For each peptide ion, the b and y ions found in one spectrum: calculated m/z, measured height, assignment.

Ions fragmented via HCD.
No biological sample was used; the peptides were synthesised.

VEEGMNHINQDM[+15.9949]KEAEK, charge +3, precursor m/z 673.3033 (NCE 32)
147.113	14	y1
229.118	99	b2
276.155	8	y2
347.193	19	y3
358.161	3	b3
376.186	9	y6^2
433.700	2	y7^2
476.235	10	y4
554.751	3	y9^2
604.330	3	y5
634.272	18	b11^2
679.822	12	y11^2
736.844	15	y12^2
751.365	11	y6
802.364	15	y13^2
830.875	61	y14^2
866.392	6	y7
895.396	100	y15^2
910.409	12	b8
936.399	3	b16^2
959.917	57	y16^2
994.451	3	y8
1108.494	18	y9
1221.578	7	y10

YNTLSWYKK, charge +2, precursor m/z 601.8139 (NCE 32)
147.113	27	y1
275.208	40	y2
278.114	100	b2
356.195	1	y5^2
379.161	37	b3
412.737	2	y6^2
438.271	36	y3
463.261	8	y7^2
492.245	1	b4
520.282	22	y8^2
528.761	1	b8^2
624.350	25	y4
711.382	88	y5
765.357	2	b6
824.466	49	y6
925.514	92	y7
1039.557	34	y8

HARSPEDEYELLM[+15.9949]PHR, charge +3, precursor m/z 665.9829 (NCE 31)
175.119	24	y1
205.119	2	y3^2
209.103	5	b2
278.637	4	y4^2
312.178	4	y2
335.179	5	y5^2
339.670	7	b6^2
365.204	2	b3
391.721	6	y6^2
397.183	45	b7^2
409.231	61	y3
452.236	2	b4
461.704	64	b8^2
537.774	3	y8^2
543.236	34	b9^2
556.266	33	y4
607.757	100	b10^2
664.299	37	b11^2
669.350	39	y5
678.332	5	b6
720.841	10	b12^2
782.434	23	y6
793.359	19	b7
794.359	12	b13^2
894.423	5	y14^2
911.477	19	y7
922.401	30	b8
929.941	5	y15^2
1074.540	5	y8
1085.465	8	b9
1203.583	2	y9
1214.507	15	b10
1327.591	4	b11

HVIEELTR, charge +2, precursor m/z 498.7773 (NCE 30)
175.119	5	y1
237.135	44	b2
276.167	1	y2
350.219	4	b3
389.251	3	y3
479.261	1	b4
518.293	7	y4
608.304	2	b5
647.336	15	y5
721.388	1	b6
760.420	100	y6
822.436	1	b7
859.488	35	y7

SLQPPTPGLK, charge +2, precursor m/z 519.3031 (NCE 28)
147.113	3	y1
201.123	16	b2
260.197	1	y2
306.689	4	y6^2
317.218	1	y3
329.182	10	b3
355.216	10	y7^2
414.271	11	y4
419.245	1	y8^2
426.235	1	b4
515.319	2	y5
612.372	11	y6
709.424	100	y7
837.483	4	y8
891.493	1	b9

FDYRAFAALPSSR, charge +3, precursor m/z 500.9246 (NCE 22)
175.119	1	y1
223.622	33	y4^2
262.151	1	y2
263.103	2	b2
280.164	5	y5^2
315.682	1	y6^2
349.183	4	y3
351.201	1	y7^2
400.690	1	b6^2
436.208	5	b7^2
446.236	100	y4
471.727	13	b8^2
528.269	5	b9^2
538.304	1	y10^2
559.320	7	y5
582.267	1	b4
619.836	7	y11^2
630.357	5	y6
653.304	2	b5
677.349	5	y12^2
701.394	2	y7
800.373	2	b6
871.410	6	b7
942.447	42	b8
1055.531	11	b9

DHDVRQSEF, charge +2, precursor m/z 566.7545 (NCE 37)
166.086	24	y1
253.093	38	b2
295.129	1	y2
312.148	2	b5^2
368.120	19	b3
376.178	5	b6^2
419.694	6	b7^2
467.188	5	b4
484.215	9	b8^2
509.241	24	y8^2
623.290	5	b5
666.321	17	y5
751.348	3	b6
765.389	60	y6
838.380	3	b7
880.416	100	y7
967.423	5	b8

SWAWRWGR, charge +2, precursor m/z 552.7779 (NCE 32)
175.119	51	y1
232.140	17	y2
274.119	100	b2
345.156	25	b3
380.704	11	y5^2
416.222	14	y6^2
418.220	48	y3
509.262	18	y7^2
574.321	3	y4
687.336	17	b5
831.437	17	y6
873.415	6	b6
930.437	28	b7

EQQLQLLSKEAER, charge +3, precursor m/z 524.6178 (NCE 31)
175.119	12	y1
258.108	9	b2
304.162	4	y2
316.672	10	y5^2
360.188	33	y6^2
375.199	14	y3
386.167	2	b3
416.730	41	y7^2
473.272	68	y8^2
504.241	27	y4
537.301	66	y9^2
593.843	100	y10^2
632.336	16	y5
657.872	63	y11^2
719.368	56	y6
832.452	35	y7
945.536	25	y8
1073.595	11	y9

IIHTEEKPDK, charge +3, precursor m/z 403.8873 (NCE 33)
147.113	32	y1
262.140	22	y2
359.193	94	y3
492.243	100	y8^2
548.785	26	y9^2
745.373	24	y6
846.420	74	y7

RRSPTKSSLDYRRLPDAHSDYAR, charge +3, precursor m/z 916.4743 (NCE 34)
157.108	12	b2^2
175.119	45	y1
313.210	12	b2
409.219	91	y3
564.810	11	b10^2
650.823	10	y11^2
810.406	100	y13^2
819.374	90	y7
907.511	13	b15^2
965.024	13	b16^2
1031.454	24	y9
1112.588	12	b19^2
1128.612	38	b10
1144.538	17	y10